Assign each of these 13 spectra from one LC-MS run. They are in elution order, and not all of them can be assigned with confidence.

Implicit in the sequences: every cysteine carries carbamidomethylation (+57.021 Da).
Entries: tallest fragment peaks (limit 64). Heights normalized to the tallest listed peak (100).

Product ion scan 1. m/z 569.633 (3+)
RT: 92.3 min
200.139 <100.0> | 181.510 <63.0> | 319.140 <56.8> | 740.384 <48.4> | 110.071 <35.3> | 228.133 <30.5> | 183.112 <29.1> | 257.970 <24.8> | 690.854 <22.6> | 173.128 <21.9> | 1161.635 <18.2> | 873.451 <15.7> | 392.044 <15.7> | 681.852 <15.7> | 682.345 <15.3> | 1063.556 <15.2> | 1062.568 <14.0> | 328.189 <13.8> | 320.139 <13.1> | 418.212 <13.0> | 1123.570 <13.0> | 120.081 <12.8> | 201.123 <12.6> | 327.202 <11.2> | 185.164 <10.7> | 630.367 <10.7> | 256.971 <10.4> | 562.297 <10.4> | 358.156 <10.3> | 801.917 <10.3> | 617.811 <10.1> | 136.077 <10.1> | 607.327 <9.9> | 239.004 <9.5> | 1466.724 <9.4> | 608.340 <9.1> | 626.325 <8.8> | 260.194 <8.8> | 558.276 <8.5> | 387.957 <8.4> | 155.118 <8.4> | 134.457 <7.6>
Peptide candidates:
#1 NLVEQHIQDIVVHY [very high, 99%]
Measured neutral mass: 1705.877 Da
Residues whose order the peaks leave open: N1-L2, H6-I7, Q8-D9, I10-V11, H13-Y14
Peak identities:
| m/z | ion |
|---|---|
| 110.071 | Imm-H |
| 136.077 | Imm-Y |
| 200.139 | a2 |
| 228.133 | b2 |
| 319.140 | y2 |
| 327.202 | b3 |
| 328.189 | internal DIV |
| 418.212 | y3 |
| 562.297 | y9^2 |
| 617.811 | y10-17^2 |
| 626.325 | y10^2 |
| 630.367 | y5 |
| 681.852 | y11-18^2 |
| 682.345 | y11-17^2 |
| 690.854 | y11^2 |
| 740.384 | y12^2 |
| 873.451 | y7 |
| 1123.570 | y9 |

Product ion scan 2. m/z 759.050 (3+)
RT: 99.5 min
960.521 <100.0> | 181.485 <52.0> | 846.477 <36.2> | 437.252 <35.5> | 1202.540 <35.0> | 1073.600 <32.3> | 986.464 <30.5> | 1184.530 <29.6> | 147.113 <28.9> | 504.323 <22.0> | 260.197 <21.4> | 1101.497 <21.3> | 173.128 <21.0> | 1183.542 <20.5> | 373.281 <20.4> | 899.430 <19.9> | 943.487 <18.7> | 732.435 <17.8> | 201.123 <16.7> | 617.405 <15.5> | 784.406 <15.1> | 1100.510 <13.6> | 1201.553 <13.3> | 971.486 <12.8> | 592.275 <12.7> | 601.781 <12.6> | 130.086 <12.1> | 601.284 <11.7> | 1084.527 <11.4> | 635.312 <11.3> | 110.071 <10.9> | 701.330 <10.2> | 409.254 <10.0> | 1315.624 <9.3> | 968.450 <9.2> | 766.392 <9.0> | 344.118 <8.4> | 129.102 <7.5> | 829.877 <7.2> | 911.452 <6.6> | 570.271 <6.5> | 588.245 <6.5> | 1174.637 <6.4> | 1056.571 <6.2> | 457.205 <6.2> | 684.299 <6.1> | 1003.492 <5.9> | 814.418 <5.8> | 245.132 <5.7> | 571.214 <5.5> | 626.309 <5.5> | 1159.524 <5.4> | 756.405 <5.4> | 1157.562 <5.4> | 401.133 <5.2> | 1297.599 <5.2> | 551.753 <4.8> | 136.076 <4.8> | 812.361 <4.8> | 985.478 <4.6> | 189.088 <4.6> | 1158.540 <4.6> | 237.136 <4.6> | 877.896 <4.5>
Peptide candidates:
#1 VHSIEYENETLN(+0.98)LENTKLK [very low, 30%]
#2 VHSIEYENETLNLEN(+0.98)TKLK [very low, 5%]
Localization is not certain.
Measured neutral mass: 2274.128 Da
Peak identities, taking the likeliest candidate:
| m/z | ion |
|---|---|
| 110.071 | Imm-H |
| 129.102 | y1-18 |
| 130.086 | y1-17 |
| 136.076 | Imm-Y |
| 147.113 | y1 |
| 173.128 | internal SI-28 |
| 201.123 | internal SI |
| 237.136 | b2 |
| 260.197 | y2 |
| 437.252 | b4 |
| 601.781 | b10^2 |
| 732.435 | y6 |
| 911.452 | y15-17^2 |
| 960.521 | y8 |
| 1073.600 | y9 |
| 1101.497 | b9 |
| 1184.530 | b10-18 |
| 1202.540 | b10 |
| 1297.599 | b11-18 |
| 1315.624 | b11 |

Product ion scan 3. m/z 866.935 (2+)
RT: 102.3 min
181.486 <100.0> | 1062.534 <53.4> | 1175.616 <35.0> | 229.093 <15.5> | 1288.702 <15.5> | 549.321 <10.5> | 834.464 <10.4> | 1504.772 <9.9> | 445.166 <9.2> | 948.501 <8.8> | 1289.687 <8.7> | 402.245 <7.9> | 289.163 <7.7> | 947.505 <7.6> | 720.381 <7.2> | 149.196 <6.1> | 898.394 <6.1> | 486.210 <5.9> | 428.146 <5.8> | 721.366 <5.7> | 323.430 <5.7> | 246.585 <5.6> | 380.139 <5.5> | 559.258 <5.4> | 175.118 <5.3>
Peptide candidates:
#1 NNSELLN(+0.98)NLGNFINR [moderate, 65%]
#2 NNSELLNNLGN(+0.98)FINR [very low, 20%]
#3 NNSELLNN(+0.98)LGNFINR [very low, 10%]
Localization is not certain.
Measured neutral mass: 1731.855 Da
Peak identities, taking the likeliest candidate:
| m/z | ion |
|---|---|
| 175.118 | y1 |
| 229.093 | b2 |
| 289.163 | y2 |
| 402.245 | y3 |
| 428.146 | b4-17 |
| 445.166 | b4 |
| 549.321 | y4 |
| 720.381 | y6 |
| 947.505 | y8 |
| 948.501 | y8 M+1 |
| 1062.534 | y9 |
| 1175.616 | y10 |
| 1288.702 | y11 |
| 1504.772 | y13 |

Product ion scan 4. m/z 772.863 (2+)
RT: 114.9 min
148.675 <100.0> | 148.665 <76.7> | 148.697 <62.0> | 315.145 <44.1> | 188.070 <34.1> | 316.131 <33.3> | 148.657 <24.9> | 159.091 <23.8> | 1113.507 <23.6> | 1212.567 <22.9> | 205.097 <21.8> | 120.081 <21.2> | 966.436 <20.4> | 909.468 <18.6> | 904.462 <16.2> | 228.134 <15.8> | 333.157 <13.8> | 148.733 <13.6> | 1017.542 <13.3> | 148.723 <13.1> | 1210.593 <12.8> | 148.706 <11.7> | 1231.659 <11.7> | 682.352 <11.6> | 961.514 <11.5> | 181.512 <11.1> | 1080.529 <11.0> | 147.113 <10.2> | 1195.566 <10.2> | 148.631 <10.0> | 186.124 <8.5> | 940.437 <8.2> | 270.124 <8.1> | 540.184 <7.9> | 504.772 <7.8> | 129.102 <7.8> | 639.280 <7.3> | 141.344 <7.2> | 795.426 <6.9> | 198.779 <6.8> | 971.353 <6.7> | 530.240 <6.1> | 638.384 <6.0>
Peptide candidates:
#1 GKFQDNFEFVQW [high, 90%]
Measured neutral mass: 1543.711 Da
Residues whose order the peaks leave open: G1-K2, F3-E8
Peak identities:
| m/z | ion |
|---|---|
| 120.081 | Imm-F |
| 159.091 | Imm-W |
| 186.124 | b2 |
| 205.097 | y1 |
| 315.145 | y2-18 |
| 316.131 | y2-17 |
| 333.157 | y2 |
| 966.436 | b8 |
| 1113.507 | b9 |
| 1212.567 | b10 |

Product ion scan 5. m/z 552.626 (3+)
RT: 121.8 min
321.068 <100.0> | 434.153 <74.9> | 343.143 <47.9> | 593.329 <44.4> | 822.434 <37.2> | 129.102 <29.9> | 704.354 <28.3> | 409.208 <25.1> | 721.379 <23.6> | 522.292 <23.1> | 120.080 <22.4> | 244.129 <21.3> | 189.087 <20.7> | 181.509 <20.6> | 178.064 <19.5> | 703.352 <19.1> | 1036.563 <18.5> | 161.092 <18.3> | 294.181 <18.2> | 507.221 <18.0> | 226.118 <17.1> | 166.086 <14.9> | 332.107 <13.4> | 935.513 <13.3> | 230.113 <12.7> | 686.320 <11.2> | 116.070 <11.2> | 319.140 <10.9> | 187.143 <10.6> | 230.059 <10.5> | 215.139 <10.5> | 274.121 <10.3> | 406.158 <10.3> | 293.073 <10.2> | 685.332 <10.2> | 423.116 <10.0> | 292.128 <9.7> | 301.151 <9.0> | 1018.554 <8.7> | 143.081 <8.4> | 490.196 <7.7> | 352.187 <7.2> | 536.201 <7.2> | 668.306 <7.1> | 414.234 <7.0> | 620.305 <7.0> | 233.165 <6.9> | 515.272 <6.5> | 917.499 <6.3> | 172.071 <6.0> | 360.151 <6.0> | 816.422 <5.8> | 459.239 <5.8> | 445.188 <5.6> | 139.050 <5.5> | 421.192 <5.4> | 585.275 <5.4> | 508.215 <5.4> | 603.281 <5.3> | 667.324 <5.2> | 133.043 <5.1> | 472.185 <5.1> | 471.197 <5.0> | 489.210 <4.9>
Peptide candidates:
#1 STGNFLTLTQAIDKF [very high, 99%]
Measured neutral mass: 1654.856 Da
Residues whose order the peaks leave open: S1-T2, G3-N4
Peak identities:
| m/z | ion |
|---|---|
| 120.080 | Imm-F |
| 161.092 | a2 |
| 166.086 | y1 |
| 172.071 | internal GN |
| 187.143 | internal LT-28 |
| 189.087 | b2 |
| 215.139 | internal LT |
| 230.113 | internal TQ |
| 244.129 | internal DK |
| 294.181 | y2 |
| 301.151 | internal TQA |
| 319.140 | internal GNF |
| 352.187 | y6-18^2 |
| 360.151 | b4 |
| 409.208 | y3 |
| 414.234 | internal LTQA |
| 489.210 | b5-18 |
| 490.196 | b5-17 |
| 507.221 | b5 |
| 522.292 | y4 |
| 593.329 | y5 |
| 603.281 | b6-17 |
| 620.305 | b6 |
| 704.354 | y6-17 |
| 721.379 | y6 |
| 816.422 | b8-18 |
| 822.434 | y7 |
| 917.499 | y8-18 |
| 935.513 | y8 |
| 1018.554 | y9-18 |
| 1036.563 | y9 |

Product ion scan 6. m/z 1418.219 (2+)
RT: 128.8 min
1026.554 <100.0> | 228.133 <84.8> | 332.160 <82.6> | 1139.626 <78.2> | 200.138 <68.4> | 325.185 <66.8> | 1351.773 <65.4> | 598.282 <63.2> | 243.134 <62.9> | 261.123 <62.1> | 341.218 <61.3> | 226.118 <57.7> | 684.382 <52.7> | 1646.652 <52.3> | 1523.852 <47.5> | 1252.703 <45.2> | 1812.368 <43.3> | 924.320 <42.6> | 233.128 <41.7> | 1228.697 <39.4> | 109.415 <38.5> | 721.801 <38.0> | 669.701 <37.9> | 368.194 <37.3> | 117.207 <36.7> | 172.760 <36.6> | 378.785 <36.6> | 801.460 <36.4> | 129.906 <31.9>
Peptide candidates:
#1 NIILEEGKEILVGDVGQTVDDPYATF [high, 90%]
Measured neutral mass: 2834.423 Da
Residues whose order the peaks leave open: N1-I2, L4-E9, G13-D14, V15-D21, P22-F26
Peak identities:
| m/z | ion |
|---|---|
| 200.138 | a2 |
| 228.133 | b2 |
| 332.160 | internal PYA |
| 341.218 | b3 |
| 598.282 | y5 |
| 1026.554 | b9 |
| 1139.626 | b10 |
| 1252.703 | b11 |
| 1351.773 | b12 |
| 1523.852 | b14 |

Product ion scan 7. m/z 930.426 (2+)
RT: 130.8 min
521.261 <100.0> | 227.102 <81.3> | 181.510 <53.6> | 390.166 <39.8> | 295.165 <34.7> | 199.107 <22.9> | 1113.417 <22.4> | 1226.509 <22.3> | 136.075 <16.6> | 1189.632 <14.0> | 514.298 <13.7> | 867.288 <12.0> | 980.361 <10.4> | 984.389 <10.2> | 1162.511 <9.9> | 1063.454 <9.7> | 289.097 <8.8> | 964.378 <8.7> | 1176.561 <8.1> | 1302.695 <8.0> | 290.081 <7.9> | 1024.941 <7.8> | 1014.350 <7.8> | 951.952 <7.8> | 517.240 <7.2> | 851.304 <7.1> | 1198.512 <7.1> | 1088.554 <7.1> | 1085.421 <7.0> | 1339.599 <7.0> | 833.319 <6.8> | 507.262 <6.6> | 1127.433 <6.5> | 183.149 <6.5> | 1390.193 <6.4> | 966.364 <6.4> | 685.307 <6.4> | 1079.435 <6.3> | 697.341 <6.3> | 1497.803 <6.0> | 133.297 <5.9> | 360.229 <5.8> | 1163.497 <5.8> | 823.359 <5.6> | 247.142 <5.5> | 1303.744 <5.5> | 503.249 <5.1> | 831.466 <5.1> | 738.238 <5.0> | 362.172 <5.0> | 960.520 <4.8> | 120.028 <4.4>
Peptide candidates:
#1 VFIM(+15.99)DSCDELIPEYL [very high, 99%]
Measured neutral mass: 1858.837 Da
Residues whose order the peaks leave open: V1-F2, D5-D8, P12-E13, Y14-L15
Peak identities:
| m/z | ion |
|---|---|
| 136.075 | Imm-Y |
| 247.142 | b2 |
| 295.165 | y2 |
| 360.229 | b3 |
| 390.166 | internal PEY |
| 503.249 | y4-18 |
| 507.262 | b4 |
| 521.261 | y4 |
| 966.364 | b8-18 |
| 984.389 | b8 |
| 1085.421 | a9 |
| 1113.417 | b9 |
| 1162.511 | b10-64 |
| 1198.512 | a10 |
| 1226.509 | b10 |
| 1339.599 | b11 |

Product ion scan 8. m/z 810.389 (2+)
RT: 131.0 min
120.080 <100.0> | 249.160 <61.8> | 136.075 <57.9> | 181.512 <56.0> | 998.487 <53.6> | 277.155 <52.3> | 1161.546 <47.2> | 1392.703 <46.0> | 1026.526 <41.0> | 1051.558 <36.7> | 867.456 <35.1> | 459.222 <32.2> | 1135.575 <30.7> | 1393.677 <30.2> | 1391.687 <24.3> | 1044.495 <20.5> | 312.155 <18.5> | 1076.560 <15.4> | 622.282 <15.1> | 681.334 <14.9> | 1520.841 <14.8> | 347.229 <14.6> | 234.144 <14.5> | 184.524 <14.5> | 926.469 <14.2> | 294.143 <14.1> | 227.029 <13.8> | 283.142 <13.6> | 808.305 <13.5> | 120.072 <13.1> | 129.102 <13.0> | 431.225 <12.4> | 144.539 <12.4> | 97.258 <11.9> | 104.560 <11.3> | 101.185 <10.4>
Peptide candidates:
#1 Q(-17.03)TVFYMEDYLTVK [low, 40%]
Measured neutral mass: 1618.763 Da
Peak identities:
| m/z | ion |
|---|---|
| 120.080 | Imm-F |
| 129.102 | y1-18 |
| 136.075 | Imm-Y |
| 294.143 | b3-18 |
| 312.155 | b3 |
| 347.229 | y3 |
| 459.222 | b4 |
| 622.282 | b5 |
| 867.456 | y7 |
| 998.487 | y8 |
| 1161.546 | y9 |

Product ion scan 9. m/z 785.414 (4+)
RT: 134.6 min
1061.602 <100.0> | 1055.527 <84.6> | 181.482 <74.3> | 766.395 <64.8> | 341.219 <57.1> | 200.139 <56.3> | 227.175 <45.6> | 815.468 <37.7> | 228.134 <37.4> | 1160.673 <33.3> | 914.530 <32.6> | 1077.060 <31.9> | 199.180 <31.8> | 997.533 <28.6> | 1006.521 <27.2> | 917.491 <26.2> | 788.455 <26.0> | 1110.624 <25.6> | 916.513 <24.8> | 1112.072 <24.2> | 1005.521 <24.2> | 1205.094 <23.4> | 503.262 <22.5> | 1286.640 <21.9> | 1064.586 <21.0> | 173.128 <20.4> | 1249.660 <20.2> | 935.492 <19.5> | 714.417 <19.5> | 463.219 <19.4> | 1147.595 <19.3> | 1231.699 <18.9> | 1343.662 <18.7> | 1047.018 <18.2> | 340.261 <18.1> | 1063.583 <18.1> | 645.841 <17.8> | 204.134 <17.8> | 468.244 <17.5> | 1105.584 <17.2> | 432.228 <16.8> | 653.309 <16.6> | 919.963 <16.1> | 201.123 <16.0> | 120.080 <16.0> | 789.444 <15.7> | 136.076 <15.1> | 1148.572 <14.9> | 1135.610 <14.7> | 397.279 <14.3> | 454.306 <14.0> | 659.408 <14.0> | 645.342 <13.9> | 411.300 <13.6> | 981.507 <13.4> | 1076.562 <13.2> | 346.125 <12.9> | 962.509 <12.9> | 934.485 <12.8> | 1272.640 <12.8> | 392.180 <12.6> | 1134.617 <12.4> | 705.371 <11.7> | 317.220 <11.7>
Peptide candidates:
#1 NLLILYDAIGTLADSVGHHLNKPEYIQM [high, 90%]
Measured neutral mass: 3137.627 Da
Residues whose order the peaks leave open: N1-L2, G10-L12, A13-H18, H19-M28
Peak identities:
| m/z | ion |
|---|---|
| 136.076 | Imm-Y |
| 200.139 | a2 |
| 228.134 | b2 |
| 340.261 | internal LLI |
| 341.219 | b3 |
| 392.180 | internal LYD |
| 454.306 | b4 |
| 463.219 | internal LYDA |
| 916.513 | b8 |
| 919.963 | y16^2 |
| 1047.018 | y19-17^2 |
| 1055.527 | y19^2 |
| 1112.072 | y20^2 |
| 1147.595 | y21^2 |
| 1205.094 | y22^2 |
| 1272.640 | y10 |
| 1286.640 | y23^2 |

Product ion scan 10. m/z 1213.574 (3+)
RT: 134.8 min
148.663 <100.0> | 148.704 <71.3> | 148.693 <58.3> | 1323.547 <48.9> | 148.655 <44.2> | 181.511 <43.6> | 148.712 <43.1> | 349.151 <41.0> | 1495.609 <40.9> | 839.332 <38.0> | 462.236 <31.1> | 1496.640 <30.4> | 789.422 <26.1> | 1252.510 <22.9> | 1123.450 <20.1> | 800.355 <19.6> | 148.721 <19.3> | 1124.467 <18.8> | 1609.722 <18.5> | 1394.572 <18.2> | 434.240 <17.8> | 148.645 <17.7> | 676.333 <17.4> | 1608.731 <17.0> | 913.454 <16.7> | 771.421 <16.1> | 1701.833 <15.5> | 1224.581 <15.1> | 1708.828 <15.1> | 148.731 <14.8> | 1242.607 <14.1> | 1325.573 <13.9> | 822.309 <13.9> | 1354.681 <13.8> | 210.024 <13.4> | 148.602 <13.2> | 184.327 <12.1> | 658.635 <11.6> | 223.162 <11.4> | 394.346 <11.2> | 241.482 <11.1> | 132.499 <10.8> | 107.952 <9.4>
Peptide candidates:
#1 SFNIVDIKPANMEELTEVITAAEFHPNSCNTF [high, 90%]
Measured neutral mass: 3637.700 Da
Residues whose order the peaks leave open: S1-N3, V5-D6, K8-L15, T16-V18, F24-H25, P26-F32
Peak identities:
| m/z | ion |
|---|---|
| 349.151 | b3 |
| 434.240 | a4 |
| 462.236 | b4 |
| 676.333 | b6 |
| 789.422 | b7 |
| 822.309 | y7-17 |
| 839.332 | y7 |
| 1123.450 | y9 |
| 1252.510 | y10 |
| 1323.547 | y11 |
| 1394.572 | y12 |
| 1495.609 | y13 |
| 1608.731 | y14 |
| 1609.722 | y14 M+1 |
| 1701.833 | b15 |

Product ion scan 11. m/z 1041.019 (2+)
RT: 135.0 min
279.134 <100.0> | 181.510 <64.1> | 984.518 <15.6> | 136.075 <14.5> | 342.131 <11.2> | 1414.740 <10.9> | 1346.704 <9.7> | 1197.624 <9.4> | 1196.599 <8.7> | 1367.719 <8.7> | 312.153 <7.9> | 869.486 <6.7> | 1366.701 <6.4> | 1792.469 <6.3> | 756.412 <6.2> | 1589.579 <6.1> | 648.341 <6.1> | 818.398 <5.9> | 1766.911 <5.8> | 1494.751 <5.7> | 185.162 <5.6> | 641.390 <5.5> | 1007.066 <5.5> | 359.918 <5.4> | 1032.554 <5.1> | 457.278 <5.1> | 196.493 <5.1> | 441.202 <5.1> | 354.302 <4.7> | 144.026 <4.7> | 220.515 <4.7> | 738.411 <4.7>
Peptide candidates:
#1 LVVDLTDIDPDVAYSSVPY [high, 90%]
Measured neutral mass: 2080.023 Da
Residues whose order the peaks leave open: L1-T6, P10-D11, V12-A13, Y14-V17, P18-Y19
Peak identities:
| m/z | ion |
|---|---|
| 136.075 | Imm-Y |
| 185.162 | a2 |
| 279.134 | y2 |
| 312.153 | internal PDV |
| 641.390 | b6 |
| 738.411 | b7-18 |
| 756.412 | b7 |
| 869.486 | b8 |
| 984.518 | b9 |
| 1196.599 | b11 |
| 1366.701 | b13 |

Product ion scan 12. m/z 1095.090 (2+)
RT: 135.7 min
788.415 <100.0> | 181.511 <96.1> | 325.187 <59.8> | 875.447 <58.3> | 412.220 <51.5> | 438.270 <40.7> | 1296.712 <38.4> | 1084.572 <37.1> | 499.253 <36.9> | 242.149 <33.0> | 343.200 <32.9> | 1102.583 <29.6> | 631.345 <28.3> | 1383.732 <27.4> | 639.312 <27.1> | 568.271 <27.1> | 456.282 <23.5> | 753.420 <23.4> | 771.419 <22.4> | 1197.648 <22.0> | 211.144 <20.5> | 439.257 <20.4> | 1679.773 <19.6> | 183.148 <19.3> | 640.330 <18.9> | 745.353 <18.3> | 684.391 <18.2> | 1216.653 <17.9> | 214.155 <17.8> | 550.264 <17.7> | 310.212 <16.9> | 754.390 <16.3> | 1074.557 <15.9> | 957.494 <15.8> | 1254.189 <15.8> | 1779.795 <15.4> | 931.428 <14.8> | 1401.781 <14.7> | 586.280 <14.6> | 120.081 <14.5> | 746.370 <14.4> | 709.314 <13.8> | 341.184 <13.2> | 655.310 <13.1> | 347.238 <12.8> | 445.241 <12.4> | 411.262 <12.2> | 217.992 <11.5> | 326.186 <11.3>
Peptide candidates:
#1 QITIIDSPSFIVSPLNSSSAL [high, 90%]
Measured neutral mass: 2188.165 Da
Residues whose order the peaks leave open: Q1-I2, I5-D6, P8-F10, I11-V12, P14-L21
Peak identities:
| m/z | ion |
|---|---|
| 120.081 | Imm-F |
| 183.148 | internal PL-28 |
| 211.144 | internal PL |
| 214.155 | a2 |
| 242.149 | b2 |
| 325.187 | b3-18 |
| 343.200 | b3 |
| 412.220 | internal SPLN |
| 438.270 | b4-18 |
| 439.257 | b4-17 |
| 445.241 | internal PSFI |
| 456.282 | b4 |
| 499.253 | internal PLNSS |
| 586.280 | internal PLNSSS |
| 631.345 | internal PSFIVS |
| 684.391 | b6 |
| 753.420 | b7-18 |
| 754.390 | b7-17 |
| 771.419 | b7 |
| 788.415 | y8 |
| 875.447 | y9 |
| 957.494 | y10-17 |
| 1084.572 | b10-18 |
| 1102.583 | b10 |
| 1197.648 | b11-18 |
| 1216.653 | y12-18 |
| 1296.712 | b12-18 |
| 1383.732 | b13-18 |
| 1401.781 | b13 |

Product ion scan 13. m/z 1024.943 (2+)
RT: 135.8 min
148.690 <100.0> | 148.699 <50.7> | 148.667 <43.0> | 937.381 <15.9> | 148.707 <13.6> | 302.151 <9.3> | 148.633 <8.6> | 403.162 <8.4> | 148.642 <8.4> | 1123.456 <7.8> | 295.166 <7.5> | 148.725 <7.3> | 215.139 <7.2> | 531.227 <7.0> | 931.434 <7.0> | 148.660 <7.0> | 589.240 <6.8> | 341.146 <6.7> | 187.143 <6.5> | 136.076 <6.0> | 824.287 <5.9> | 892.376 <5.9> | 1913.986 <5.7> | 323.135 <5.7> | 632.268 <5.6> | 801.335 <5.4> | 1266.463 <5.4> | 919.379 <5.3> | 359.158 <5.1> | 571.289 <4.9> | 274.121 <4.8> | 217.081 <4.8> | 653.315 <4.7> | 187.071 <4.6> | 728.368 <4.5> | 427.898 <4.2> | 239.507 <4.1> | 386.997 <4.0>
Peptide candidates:
#1 GETDEEYLWCIEQTLY [high, 90%]
Measured neutral mass: 2047.871 Da
Residues whose order the peaks leave open: G1-E2, T3-Y7, C10-I11, E12-T14, L15-Y16
Peak identities:
| m/z | ion |
|---|---|
| 136.076 | Imm-Y |
| 187.071 | b2 |
| 295.166 | y2 |
| 653.315 | y5 |
| 824.287 | b7 |
| 919.379 | b8-18 |
| 937.381 | b8 |
| 1123.456 | b9 |

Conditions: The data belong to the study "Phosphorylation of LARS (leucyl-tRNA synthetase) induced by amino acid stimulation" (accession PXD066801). Species sampled: Homo sapiens. The study asks which post-translational modifications leucyl-tRNA synthetase (LARS) acquires when cells are stimulated with amino acids, linked to its lysosomal, mTORC1-activating role. FLAG-tagged LARS expressed in HEK293T cells was affinity-purified after 24 h amino acid starvation or after 1 h amino acid restimulation, and the LARS gel band was analysed for phosphorylation. Sample conditions: strain: HEK293T; material: cells; genotype: overexpression of FLAG-tagged LARS; extract: anti-FLAG affinity purification, in-gel digest of LARS band. Proteolysis was carried out with trypsin. The peptides were measured on Orbitrap Eclipse.